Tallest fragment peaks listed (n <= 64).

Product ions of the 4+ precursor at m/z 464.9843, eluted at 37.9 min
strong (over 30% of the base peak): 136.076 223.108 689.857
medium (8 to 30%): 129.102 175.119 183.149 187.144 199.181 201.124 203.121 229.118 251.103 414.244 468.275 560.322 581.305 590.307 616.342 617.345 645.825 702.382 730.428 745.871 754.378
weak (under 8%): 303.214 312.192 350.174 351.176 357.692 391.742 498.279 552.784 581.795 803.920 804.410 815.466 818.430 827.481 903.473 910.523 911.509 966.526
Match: SYVEAQEDYLRREAK [probable, 90%]
Precursor mass error: +0.9 ppm; Organism: Mus musculus; Order not shown by the fragments: S1-Y2, A5-Q6, E7-D8, Y9-K15
Peak labels: y(7)++ (468.275), y(9)++ (590.307), y(11)++ (689.857), y(12)++ (754.378), y(13)++ (803.920), b(2)+ (251.103), b(3)+ (350.174), y(1)-H2O+ (129.102), y(2)-NH3+ (201.124), y(9)-H2O++ (581.305), y(9)-NH3++ (581.795), y(10)-NH3++ (645.825), y(12)-NH3++ (745.871), a(2)+ (223.108), int. VE (229.118), Imm-Y (136.076)

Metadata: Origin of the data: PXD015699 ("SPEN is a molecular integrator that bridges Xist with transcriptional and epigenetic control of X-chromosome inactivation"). The specimen is from Mus musculus. Sample details: material: nuclear extract; extract: GFP-trap immunoprecipitate. Digestion was done with trypsin. Precursors were fragmented using HCD; instrument: Q Exactive HF-X.